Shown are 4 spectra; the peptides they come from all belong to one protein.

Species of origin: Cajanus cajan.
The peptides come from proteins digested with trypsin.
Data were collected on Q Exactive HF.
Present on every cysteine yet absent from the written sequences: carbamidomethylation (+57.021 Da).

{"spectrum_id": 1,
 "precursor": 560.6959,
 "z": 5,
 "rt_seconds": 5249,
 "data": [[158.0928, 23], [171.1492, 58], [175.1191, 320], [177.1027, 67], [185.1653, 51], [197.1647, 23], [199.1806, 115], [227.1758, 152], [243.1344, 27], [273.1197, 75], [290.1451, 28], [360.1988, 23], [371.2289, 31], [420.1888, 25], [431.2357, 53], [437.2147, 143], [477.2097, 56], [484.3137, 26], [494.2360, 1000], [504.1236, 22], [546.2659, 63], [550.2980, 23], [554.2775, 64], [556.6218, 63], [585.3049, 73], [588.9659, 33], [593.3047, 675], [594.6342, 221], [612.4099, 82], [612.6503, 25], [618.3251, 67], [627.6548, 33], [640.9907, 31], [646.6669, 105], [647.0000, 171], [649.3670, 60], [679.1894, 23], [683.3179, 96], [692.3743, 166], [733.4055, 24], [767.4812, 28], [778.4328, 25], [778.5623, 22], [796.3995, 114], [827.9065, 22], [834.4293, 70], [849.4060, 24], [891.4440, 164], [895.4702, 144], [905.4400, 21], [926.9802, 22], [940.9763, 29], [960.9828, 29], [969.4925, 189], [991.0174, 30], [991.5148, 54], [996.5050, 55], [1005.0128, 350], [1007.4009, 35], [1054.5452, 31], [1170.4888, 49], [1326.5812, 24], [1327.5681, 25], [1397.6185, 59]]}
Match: KIELKPGFLMEHDENVGAVVVGFDR
Chance of being right: 99%
Peak annotations: y4 at 494.24, y5 at 593.30, b18^2+ at 1005.01, y1 at 175.12, b15^3+ at 594.63, b17^2+ at 969.49, b17^3+ iso1 at 647.00, y6 at 692.37, b15^2+ at 891.44, y3 at 437.21, b17^3+ at 646.67, b5 at 612.41, y2-NH3 at 273.12, b14^2+ at 834.43, b14^3+ at 556.62, y4-NH3 at 477.21, b18-NH3^2+ at 996.51, b16^3+ at 627.65, b19^2+ at 1054.55, b3 at 371.23, b17-NH3^2+ at 960.98, b16^2+ at 940.98, y2 at 290.15, int. IE at 243.13, b4 at 484.31, y3-NH3 at 420.19, y1-NH3 at 158.09

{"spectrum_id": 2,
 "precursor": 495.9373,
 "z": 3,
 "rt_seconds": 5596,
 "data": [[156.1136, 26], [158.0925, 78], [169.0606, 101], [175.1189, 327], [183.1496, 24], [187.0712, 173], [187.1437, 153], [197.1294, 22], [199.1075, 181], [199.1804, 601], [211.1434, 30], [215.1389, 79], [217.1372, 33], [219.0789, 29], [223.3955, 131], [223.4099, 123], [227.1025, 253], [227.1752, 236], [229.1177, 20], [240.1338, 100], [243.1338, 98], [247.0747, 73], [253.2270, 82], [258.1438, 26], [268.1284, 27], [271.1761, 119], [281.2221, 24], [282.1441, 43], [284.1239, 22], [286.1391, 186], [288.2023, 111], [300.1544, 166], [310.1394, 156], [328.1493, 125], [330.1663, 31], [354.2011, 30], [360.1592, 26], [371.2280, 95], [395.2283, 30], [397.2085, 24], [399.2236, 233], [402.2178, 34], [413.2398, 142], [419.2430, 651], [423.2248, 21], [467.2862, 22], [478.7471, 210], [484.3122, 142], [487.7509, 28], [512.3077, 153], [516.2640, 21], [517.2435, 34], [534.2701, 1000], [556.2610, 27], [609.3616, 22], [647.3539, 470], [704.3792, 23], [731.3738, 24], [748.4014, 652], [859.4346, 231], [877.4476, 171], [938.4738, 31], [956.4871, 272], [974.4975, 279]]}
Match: LIEGVPETLDMLR
Chance of being right: 99%
Peak annotations: y4 at 534.27, y6 at 748.40, y3 at 419.24, a2 at 199.18, y5 at 647.35, y1 at 175.12, y8 at 974.50, y8-H2O at 956.49, int. PE at 227.10, b2 at 227.18, int. IEGV at 399.22, y7-H2O at 859.43, y8-H2O^2+ at 478.75, int. EGV at 286.14, int. PE-CO at 199.11, int. EG at 187.07, y7 at 877.45, int. IEG at 300.15, int. PET-H2O at 310.14, int. TL-CO at 187.14, b5 at 512.31, b4 at 413.24, a5 at 484.31, int. PET at 328.15, y2-NH3 at 271.18, y2 at 288.20, int. EG-H2O at 169.06, int. IE at 243.13, int. TL at 215.14, y1-NH3 at 158.09, int. DM at 247.07, int. IEG-H2O at 282.14, y4-NH3 at 517.24, y3-NH3 at 402.22, int. TLD at 330.17, b4-H2O at 395.23, int. DM-CO at 219.08, y8^2+ at 487.75, int. PETLD at 556.26, int. EGV-H2O at 268.13, int. LDM at 360.16, y6-NH3 at 731.37, int. VP at 197.13, b6 at 609.36, y4-H2O at 516.26, int. LD at 229.12

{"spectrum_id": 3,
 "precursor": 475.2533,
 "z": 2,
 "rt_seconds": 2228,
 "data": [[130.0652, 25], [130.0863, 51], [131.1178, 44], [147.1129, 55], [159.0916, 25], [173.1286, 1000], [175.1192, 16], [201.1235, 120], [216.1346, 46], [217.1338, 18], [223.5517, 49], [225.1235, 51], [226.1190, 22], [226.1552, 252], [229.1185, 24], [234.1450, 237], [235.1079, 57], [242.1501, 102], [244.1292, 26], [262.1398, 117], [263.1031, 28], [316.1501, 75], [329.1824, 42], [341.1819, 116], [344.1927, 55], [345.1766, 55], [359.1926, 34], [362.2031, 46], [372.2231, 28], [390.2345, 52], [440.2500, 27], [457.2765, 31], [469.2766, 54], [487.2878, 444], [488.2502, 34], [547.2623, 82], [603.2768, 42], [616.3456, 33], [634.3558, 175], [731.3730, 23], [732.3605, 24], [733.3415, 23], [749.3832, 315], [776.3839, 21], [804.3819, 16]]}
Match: SIDFPKDK
Chance of being right: 99%
Peak annotations: a2 at 173.13, y4 at 487.29, y6 at 749.38, int. PK at 226.16, y5 at 634.36, b2 at 201.12, y2 at 262.14, int. PKD at 341.18, b3 at 316.15, int. DF-CO at 235.11, y1 at 147.11, y4-H2O at 469.28, y3 at 390.23, y1-NH3 at 130.09, int. DFPK at 488.25, y5-H2O at 616.35, y3-H2O at 372.22, int. DF at 263.10, y2-H2O at 244.13, int. ID at 229.12, y6-NH3 at 732.36, y6-H2O at 731.37

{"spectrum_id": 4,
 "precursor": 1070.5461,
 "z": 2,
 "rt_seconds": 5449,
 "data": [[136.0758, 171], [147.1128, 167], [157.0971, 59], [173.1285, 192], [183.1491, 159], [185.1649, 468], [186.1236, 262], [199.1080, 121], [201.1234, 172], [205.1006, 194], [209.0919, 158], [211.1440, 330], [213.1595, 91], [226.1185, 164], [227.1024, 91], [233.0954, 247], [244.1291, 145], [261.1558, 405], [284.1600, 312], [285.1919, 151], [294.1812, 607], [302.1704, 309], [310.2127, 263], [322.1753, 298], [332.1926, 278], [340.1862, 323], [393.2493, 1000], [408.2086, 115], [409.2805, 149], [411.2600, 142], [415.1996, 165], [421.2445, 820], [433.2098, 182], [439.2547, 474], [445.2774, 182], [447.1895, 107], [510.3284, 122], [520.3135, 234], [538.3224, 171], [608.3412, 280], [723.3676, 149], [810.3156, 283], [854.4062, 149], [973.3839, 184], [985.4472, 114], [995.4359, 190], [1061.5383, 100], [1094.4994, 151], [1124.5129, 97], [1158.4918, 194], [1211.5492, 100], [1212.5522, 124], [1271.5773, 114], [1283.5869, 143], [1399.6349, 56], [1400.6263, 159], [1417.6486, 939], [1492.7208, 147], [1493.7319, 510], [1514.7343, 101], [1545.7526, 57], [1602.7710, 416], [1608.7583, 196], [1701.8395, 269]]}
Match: EPLVVGKPSTFMMDYLANK
Chance of being right: 99%
Peak annotations: y12 at 1417.65, b4-H2O at 421.24, b4 at 439.25, int. LV-CO at 185.16, y14 at 1602.77, y2 at 261.16, int. PL at 211.14, b3 at 340.19, b3-H2O at 322.18, y5 at 608.34, y3 at 332.19, y15 at 1701.84, int. PLV at 310.21, int. GK at 186.12, b5-H2O at 520.31, int. PSTF at 433.21, y4 at 445.28, Y immonium at 136.08, b5 at 538.32, y1 at 147.11, y12-NH3 at 1400.63, int. PL-CO at 183.15, b2-H2O at 209.09, int. VGK at 285.19, int. PLVV at 409.28, y6 at 723.37, y7 at 854.41, y2-NH3 at 244.13, a4 at 411.26, a5 at 510.33, a2 at 199.11, y8 at 985.45, b14-H2O at 1514.73, precursor-H2O^2+ at 1061.54, b2 at 227.10, int. LV at 213.16, int. VG at 157.10, y13 at 1545.75, y12-H2O at 1399.63

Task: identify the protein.
phosphoglycolate phosphatase (KK1_018788, A0A151TAW7).

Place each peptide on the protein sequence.
LIEGVPETLDMLR (103-115), SIDFPKDK (164-171), KIELKPGFLMEHDENVGAVVVGFDR (202-226), EPLVVGKPSTFMMDYLANK (282-300).

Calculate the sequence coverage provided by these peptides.
In residues: 65 of 369, or 18%.